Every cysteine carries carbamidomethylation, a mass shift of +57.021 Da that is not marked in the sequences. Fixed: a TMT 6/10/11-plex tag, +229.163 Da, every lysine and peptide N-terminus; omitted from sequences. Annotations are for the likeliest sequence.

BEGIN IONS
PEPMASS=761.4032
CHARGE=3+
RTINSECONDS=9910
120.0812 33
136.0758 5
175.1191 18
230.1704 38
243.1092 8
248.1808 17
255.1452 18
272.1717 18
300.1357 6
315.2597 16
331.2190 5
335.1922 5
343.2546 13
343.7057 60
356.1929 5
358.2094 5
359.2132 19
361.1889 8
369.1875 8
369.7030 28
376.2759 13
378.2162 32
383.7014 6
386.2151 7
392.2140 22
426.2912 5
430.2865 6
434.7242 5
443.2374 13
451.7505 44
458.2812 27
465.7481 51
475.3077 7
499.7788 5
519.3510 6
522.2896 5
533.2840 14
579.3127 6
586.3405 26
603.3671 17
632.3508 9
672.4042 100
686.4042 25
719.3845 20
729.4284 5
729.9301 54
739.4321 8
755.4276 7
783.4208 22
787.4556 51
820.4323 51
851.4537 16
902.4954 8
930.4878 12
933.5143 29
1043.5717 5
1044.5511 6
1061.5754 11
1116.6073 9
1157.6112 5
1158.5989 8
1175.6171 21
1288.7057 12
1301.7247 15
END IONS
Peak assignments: y1 +R at 175.1191 | y2 +P at 272.1717 | y3 +N at 386.2151 | y4 +F at 533.2840 | y5 +V at 632.3508 | y6 +S at 719.3845 | y7 +T at 820.4323 | y8 +L at 933.5143 | y9 +Q at 1061.5754 | y10 +N at 1175.6171 | y11 +L at 1288.7057 | b1 +E at 359.2132 | b2 +V at 458.2812 | b3 +Q at 586.3405 | y2-NH3 at 255.1452 | y3-NH3 at 369.1875 | y9-H2O at 1043.5717 | y9-NH3 at 1044.5511 | y9-H2O^2+ at 522.2896 | y10-H2O at 1157.6112 | y10-NH3 at 1158.5989 | y10-H2O^2+ at 579.3127 | b5-CH4SO at 783.4208 | b6-CH4SO at 930.4878 | a1 at 331.2190 | a2 at 430.2865 | internal-LNQ at 356.1929 | internal-VFN at 361.1889 | immonium F at 120.0812 | intact tag at 230.1704
Sequence: EVQM(ox)NFLNQLTSVFNPR
P(correct): 0.90
PTMs: oxidation on M4; Chemical formula: C98[13C]4H161N26[15N]O30S; Calculated monoisotopic mass: 2281.1728 Da; Precursor mass error: +6.6 ppm; Explained intensity: 41%; Cleavages seen: 14 of 16; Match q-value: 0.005; Order taken from the database: M4-F6

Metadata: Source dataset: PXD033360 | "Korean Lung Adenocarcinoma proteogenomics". The sample was prepared from Homo sapiens. Protein cleavage by trypsin. Instrument: Q Exactive, HCD.